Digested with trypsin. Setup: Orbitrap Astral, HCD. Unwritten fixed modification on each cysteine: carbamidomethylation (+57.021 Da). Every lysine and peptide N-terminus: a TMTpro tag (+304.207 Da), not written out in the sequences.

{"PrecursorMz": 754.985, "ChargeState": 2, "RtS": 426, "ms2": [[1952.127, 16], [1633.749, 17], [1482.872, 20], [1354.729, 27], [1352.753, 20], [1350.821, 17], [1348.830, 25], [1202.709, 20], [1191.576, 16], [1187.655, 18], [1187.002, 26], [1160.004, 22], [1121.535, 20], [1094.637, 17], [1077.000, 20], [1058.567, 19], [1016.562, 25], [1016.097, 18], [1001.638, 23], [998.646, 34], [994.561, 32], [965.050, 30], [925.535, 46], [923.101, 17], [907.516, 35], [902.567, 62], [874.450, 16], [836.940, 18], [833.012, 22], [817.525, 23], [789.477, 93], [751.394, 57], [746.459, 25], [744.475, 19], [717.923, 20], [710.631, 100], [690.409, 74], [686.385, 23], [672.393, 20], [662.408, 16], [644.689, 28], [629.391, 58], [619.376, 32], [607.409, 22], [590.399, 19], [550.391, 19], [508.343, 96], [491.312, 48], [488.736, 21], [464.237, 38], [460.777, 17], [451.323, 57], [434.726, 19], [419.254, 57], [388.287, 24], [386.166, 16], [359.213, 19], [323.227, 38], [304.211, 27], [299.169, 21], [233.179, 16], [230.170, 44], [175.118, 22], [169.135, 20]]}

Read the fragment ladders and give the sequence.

The precursor appears at m/z 754.985 with charge 2+; its neutral mass is 1507.955 Da.

y-ion series, C-terminus onward, starting at 19.018 (water plus a proton):
y1 451.323: +432.305 = K(+304.21)
y2 508.343: +57.020 = G
y3 607.409: +99.066 = V
Remaining mass between the last y ion and MH+: 901.55 = a gap of unknown composition

b ladder, starting at 1.007 for a proton, read from the N-terminus:
b? 491.312: +490.305 = a gap that fits W, or S + V, after taking off the terminal +304.21 (order open)
b? 619.376: +128.064 = Q
b? 690.409: +71.033 = A
b? 789.477: +99.068 = V
b? 902.567: +113.090 = L/I
b? 1001.638: +99.071 = V
Difference between MH+ less water and the last b ion: 489.31 = a gap that fits G + K(+304.21) (order open)

What the steps support is [gap 490.305]QAVLVGK; they leave the rest open. L is written for L/I.

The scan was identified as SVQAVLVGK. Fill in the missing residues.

490.305: (tmtpro)-SV, 490.308 by calculation
Peptide mass: 1507.958 Da (calculated).

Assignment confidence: 99%
Labelled peaks: 451.323 -> y1; 491.312 -> b2; 508.343 -> y2; 607.409 -> y3; 619.376 -> b3; 672.393 -> b4-H2O; 690.409 -> b4; 746.459 -> prec-NH3++; 789.477 -> b5; 902.567 -> b6; 1001.638 -> b7